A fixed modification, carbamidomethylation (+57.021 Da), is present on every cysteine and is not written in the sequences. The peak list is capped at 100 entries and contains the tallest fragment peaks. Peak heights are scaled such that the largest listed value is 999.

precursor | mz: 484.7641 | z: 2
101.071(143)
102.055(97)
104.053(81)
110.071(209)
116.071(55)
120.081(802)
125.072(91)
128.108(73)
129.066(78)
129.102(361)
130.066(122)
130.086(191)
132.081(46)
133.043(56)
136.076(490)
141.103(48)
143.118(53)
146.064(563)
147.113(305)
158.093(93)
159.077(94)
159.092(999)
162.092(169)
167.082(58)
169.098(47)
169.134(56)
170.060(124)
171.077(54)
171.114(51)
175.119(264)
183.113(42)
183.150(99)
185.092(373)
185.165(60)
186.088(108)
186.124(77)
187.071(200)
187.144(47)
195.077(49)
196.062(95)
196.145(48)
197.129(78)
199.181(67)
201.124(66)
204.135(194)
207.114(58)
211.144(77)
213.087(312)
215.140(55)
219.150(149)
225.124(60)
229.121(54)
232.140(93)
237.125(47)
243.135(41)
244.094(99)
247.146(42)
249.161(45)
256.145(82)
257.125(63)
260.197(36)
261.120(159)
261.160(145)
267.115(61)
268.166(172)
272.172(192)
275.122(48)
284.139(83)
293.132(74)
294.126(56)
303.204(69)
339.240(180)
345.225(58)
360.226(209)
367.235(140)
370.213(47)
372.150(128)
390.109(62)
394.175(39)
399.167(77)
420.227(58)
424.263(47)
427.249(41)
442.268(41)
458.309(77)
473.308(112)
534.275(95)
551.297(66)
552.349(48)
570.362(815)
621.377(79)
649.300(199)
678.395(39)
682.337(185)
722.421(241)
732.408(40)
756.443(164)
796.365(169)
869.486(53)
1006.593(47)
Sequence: DPWPLGVGK (prob. 0.99)
Molecular formula: C46H69N11O12
Calculated mass: 967.5127 Da
Error: +1.0 ppm
Matched intensity: 36%
Bonds covered: 8 of 8
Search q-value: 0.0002
Observed mass: 967.514 Da
Labelled peaks: 159.092: immonium W; 570.362: y6; 185.092: a2; 129.102: y1-H2O; 213.087: b2; 147.113: y1; 360.226: y4; 204.135: y2; 130.086: y1-NH3; 268.166: int. PLG; 756.443: y7; 367.235: int. PLGV; 473.308: y5; 399.167: b3; 186.124: y2-H2O; 303.204: y3; 551.297: int. PWPLG; 195.077: b2-H2O; 370.213: y7-NH3^2; 427.249: y8^2

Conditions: Origin (species): Bombyx mori. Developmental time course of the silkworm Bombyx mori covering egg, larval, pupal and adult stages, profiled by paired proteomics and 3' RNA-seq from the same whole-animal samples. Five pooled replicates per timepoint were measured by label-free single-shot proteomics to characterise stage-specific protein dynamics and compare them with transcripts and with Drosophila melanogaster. Sample conditions: material: whole animal; time: egg, freshly laid (white); stage: egg. Proteins were subjected to digestion with trypsin. Tandem mass spectra were obtained on Orbitrap Exploris 480 by means of HCD fragmentation.